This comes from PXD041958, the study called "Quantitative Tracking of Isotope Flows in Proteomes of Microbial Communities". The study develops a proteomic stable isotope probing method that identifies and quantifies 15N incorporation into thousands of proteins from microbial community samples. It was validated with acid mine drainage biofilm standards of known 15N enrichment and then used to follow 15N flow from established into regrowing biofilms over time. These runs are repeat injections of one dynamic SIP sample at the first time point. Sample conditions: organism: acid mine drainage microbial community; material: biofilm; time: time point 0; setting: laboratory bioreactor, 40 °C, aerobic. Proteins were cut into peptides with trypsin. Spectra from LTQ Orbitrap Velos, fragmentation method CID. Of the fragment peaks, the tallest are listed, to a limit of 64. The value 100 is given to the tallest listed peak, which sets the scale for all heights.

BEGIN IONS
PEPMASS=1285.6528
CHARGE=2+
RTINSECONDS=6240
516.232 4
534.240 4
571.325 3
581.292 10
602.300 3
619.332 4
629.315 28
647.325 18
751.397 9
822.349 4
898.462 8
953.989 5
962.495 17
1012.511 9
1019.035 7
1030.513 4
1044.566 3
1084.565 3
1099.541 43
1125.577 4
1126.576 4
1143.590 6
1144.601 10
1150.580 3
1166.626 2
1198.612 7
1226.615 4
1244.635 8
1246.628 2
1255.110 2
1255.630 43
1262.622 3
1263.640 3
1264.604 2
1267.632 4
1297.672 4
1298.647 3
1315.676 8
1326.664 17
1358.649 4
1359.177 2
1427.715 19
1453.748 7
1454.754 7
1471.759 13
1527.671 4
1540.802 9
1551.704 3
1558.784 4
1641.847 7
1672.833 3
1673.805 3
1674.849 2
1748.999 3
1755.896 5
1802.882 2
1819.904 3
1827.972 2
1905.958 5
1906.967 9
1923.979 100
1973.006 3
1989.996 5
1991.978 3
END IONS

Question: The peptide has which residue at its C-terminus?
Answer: Lysine [K].

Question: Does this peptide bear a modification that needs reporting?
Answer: None to report.

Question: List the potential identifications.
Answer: GTLMMIPANTLTAGVSNFGISEFAK (prob. 0.99)

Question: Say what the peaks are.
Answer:
581.292 → y5
751.397 → y7 +GI
898.462 → y8 +F
1012.511 → y9 +N
1099.541 → y10 +S
1198.612 → y11 +V
1255.630 → y12 +G
1326.664 → y13 +A
1427.715 → y14 +T
1540.802 → y15 +L
1641.847 → y16 +T
1755.896 → y17 +N
1923.979 → y19 +PA
962.495 → y19^2
1019.035 → y20^2 +I
1084.565 → y21^2 +M
534.240 → b5
647.325 → b6 +I
1030.513 → b10
1143.590 → b11 +L
1244.635 → b12 +T
1315.676 → b13 +A
1471.759 → b15 +GV
1558.784 → b16 +S
1672.833 → b17 +N
1819.904 → b18 +F
1989.996 → b20 +GI
1905.958 → y19-H2O
1906.967 → y19-NH3
953.989 → y19-NH3^2
516.232 → b5-H2O
629.315 → b6-H2O
1125.577 → b11-H2O
1226.615 → b12-H2O
1297.672 → b13-H2O
1298.647 → b13-NH3
1453.748 → b15-H2O
1802.882 → b18-NH3
619.332 → a6
1126.576 → b11-H2O 13C
1454.754 → b15-H2O 13C